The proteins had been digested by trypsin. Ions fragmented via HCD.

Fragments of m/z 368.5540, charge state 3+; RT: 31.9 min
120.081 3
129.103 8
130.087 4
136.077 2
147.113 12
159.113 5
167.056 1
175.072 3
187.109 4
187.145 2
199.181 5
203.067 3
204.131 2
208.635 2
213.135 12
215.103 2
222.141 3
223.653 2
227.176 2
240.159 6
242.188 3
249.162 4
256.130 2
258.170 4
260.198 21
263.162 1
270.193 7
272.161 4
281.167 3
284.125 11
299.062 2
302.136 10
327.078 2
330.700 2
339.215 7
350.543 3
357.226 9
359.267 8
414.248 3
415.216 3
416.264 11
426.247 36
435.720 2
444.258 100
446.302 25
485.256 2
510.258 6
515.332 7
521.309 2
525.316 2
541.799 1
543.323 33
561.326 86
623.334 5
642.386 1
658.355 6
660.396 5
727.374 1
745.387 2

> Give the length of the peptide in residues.
Residue count: 10.

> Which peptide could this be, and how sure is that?
RLSSVDSVLK
Confidence: very strong, 99%

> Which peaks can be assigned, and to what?
444.258: b_4, 561.326: y_5, 426.247: b_4-H2O, 543.323: b_5, 446.302: y_4, 260.198: y_2, 147.113: y_1, 284.125: internal SVD-H2O, 416.264: a_4, 302.136: internal SVD, 357.226: b_3, 129.103: y_1-H2O, 359.267: y_3, 515.332: a_5, 270.193: b_2, 339.215: b_3-H2O, 658.355: b_6, 660.396: y_6, 159.113: internal SV-CO, 187.109: internal SV, 130.087: y_1-NH3, 242.188: y_2-H2O, 281.167: y_5 2+, 175.072: internal SS, 203.067: internal DS, 215.103: internal VD, 745.387: b_7, 330.700: y_6 2+, 223.653: y_4 2+, 525.316: b_5-H2O, 642.386: y_6-H2O, 263.162: b_5-H2O 2+, 727.374: b_7-H2O

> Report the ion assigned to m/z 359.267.
m/z: 359.267 | Ion: y_3 | Description: the last 3 residues (VLK), charge 1+

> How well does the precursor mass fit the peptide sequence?
By calculation the m/z is 368.5522, which means an error of +5.0 ppm.

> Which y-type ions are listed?
y1, y2, y3, y4, y5 and y6.

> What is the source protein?
Nck-associated protein 1 (NCKAP1, Q9Y2A7), residues 896 to 905.